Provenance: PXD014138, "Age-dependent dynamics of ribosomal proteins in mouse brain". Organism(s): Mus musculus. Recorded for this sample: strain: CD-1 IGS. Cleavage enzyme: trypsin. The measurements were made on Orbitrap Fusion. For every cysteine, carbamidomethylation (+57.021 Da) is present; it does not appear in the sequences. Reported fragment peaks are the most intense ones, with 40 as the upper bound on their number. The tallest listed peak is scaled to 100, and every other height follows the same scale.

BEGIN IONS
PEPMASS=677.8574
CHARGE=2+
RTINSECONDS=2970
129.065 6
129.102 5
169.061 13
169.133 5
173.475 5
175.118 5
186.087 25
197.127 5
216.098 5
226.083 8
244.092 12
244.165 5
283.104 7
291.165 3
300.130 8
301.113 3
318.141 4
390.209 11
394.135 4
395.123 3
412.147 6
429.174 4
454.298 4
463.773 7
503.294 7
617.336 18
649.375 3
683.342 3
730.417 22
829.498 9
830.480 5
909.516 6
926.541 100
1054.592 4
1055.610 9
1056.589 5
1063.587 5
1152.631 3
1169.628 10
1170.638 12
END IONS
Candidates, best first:
1. QGGGPPLSVNVSSR (0.60)
2. anything else (0.40)
Fragment ions:
ion	m/z
y1	175.118
y12	1169.628
b2	186.087
b4	300.130
b2-NH3	169.061
b3-NH3	226.083
b4-NH3	283.104
y12 iso1	1170.638